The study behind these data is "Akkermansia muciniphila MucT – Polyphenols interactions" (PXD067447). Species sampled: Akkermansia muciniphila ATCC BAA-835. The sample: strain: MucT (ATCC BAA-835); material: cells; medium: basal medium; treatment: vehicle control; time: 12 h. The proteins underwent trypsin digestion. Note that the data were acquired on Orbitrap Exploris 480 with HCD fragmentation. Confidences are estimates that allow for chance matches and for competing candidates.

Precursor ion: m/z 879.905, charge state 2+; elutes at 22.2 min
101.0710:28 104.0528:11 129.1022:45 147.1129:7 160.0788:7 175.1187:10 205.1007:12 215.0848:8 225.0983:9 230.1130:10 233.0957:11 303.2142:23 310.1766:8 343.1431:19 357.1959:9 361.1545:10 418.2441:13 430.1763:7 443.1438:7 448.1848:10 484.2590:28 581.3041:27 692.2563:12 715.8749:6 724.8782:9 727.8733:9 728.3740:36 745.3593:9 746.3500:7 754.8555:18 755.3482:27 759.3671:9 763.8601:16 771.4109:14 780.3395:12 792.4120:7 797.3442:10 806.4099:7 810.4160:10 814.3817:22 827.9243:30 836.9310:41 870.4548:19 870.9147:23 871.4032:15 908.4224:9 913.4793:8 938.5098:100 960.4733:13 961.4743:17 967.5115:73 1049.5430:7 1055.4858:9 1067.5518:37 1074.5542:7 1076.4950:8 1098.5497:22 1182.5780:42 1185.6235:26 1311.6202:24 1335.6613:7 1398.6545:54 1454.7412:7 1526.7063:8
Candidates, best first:
1. MTQSEDEPIFYDRK, probability 99%
Mods: none; Matched intensity: 55%; Backbone bonds with an ion: 12 of 13; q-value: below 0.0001; Measured neutral mass: 1757.795 Da
Peak identities:
101.0710 28 immonium Q
104.0528 11 immonium M
129.1022 45 y1-18
147.1129 7 y1
160.0788 7 none
175.1187 10 none
205.1007 12 a2
215.0848 8 b2-18
225.0983 9 none
230.1130 10 internal TQ
233.0957 11 b2
303.2142 23 y2
310.1766 8 none
343.1431 19 b3-18
357.1959 9 none
361.1545 10 b3
418.2441 13 y3
430.1763 7 b4-18
443.1438 7 none
448.1848 10 b4
484.2590 28 none
581.3041 27 y4
692.2563 12 b6
715.8749 6 none
724.8782 9 none
727.8733 9 none
728.3740 36 y5
745.3593 9 none
746.3500 7 none
754.8555 18 y12-18^2
755.3482 27 y12-17^2
759.3671 9 none
763.8601 16 y12^2
771.4109 14 none
780.3395 12 none
792.4120 7 none
797.3442 10 none
806.4099 7 none
810.4160 10 none
814.3817 22 y13^2
827.9243 30 none
836.9310 41 none
870.4548 19 none
870.9147 23 none
871.4032 15 none
908.4224 9 none
913.4793 8 none
938.5098 100 y7
960.4733 13 none
961.4743 17 none
967.5115 73 none
1049.5430 7 y8-18
1055.4858 9 none
1067.5518 37 y8
1074.5542 7 none
1076.4950 8 none
1098.5497 22 none
1182.5780 42 y9
1185.6235 26 none
1311.6202 24 y10
1335.6613 7 none
1398.6545 54 y11
1454.7412 7 none
1526.7063 8 y12
Probably co-isolated: SLAERVQESGKPMKMPPLNAYHR, 3+, precursor 880.46. Ions: y1 175.12, y7 870.45, b8 913.48, y8 967.51, y9 1098.55, b11 1185.62, y12 1454.74